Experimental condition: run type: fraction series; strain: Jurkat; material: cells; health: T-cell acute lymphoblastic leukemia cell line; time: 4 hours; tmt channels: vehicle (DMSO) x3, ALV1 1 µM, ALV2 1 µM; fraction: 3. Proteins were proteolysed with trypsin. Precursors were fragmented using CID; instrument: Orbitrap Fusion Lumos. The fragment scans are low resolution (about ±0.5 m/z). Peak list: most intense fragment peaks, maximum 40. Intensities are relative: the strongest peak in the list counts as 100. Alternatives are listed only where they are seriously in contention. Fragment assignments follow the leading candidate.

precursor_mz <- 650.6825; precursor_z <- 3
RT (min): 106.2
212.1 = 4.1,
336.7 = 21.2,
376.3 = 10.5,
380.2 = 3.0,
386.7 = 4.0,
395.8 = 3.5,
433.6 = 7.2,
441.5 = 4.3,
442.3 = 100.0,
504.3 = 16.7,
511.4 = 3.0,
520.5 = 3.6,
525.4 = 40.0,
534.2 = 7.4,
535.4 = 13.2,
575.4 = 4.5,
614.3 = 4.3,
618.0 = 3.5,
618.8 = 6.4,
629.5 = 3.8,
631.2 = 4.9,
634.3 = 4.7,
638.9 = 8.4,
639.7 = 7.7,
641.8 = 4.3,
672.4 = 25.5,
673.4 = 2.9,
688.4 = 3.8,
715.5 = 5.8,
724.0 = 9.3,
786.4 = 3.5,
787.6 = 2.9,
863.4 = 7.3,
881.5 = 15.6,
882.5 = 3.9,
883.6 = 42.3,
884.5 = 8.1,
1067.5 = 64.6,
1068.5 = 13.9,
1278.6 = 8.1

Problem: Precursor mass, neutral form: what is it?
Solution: The expression (m/z − 1.00728) × 3 evaluates to 1949.026 Da.

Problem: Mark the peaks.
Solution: 336.7 (y4^2+); 376.3 (y1); 442.3 (y6^2+); 504.3 (y2); 525.4 (b6-H2O^2+); 534.2 (b6^2+); 535.4 (y7^2+); 575.4 (y3); 672.4 (y4); 673.4 (y4 isotope); 688.4 (b9^2+); 724.0 (b10^2+); 786.4 (y5); 863.4 (b5-H2O); 881.5 (b5); 882.5 (b5 isotope); 883.6 (y6); 884.5 (y6 isotope); 1067.5 (b6); 1068.5 (b6 isotope); 1278.6 (b8)

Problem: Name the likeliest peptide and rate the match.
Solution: [+229.1629]-IYNC[+57.0215]TWPNPAQK[+229.1629]
How sure: 99%